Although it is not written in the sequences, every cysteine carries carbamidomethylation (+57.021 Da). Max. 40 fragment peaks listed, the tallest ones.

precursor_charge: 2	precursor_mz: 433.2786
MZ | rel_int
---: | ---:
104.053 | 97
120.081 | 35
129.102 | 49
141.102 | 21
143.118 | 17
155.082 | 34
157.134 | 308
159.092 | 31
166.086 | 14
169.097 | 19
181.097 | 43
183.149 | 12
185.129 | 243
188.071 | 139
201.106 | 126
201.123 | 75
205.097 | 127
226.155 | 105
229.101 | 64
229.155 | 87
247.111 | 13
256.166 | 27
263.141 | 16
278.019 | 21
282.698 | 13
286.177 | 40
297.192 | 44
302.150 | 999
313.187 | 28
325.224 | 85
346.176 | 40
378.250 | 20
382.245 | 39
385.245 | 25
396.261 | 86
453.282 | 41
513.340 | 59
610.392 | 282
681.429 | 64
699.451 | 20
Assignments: {"y2": 229.16, "y3": 286.18, "y4": 385.25, "y5": 513.34, "y6": 610.39, "y7": 681.43, "b2": 185.13, "b3": 256.17, "a2": 157.13, "internal APK": 297.19, "internal PKV": 325.22, "internal PKVG": 382.25, "internal APKV": 396.26}
Suggested sequence: ALAPKVGPL
Match confidence: almost certain
Modified residues: none
Elemental formula: C41H72N10O10
Calculated mass: 864.5433 Da
Mass error: -0.7 ppm
Bonds covered: 6 of 8
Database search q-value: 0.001
Precursor neutral mass: 864.543 Da
Termini: one end was not made by the enzyme

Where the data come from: The sample was taken from Caenorhabditis elegans. Recorded for this sample: strain: syp-4::ha(ie29); gfp::cosa-1(meIs8); genotype: HA-tagged SYP-4, GFP-tagged COSA-1; material: meiotic nuclei from germline; time: young adult (48 hours after L1); medium: peptone-enriched nematode growth medium with E. coli OP50; treatment: bait: anti-HA antibody (SYP-4::HA); extract: anti-HA immunoprecipitation, in-gel digestion. The digest was prepared with chymotrypsin.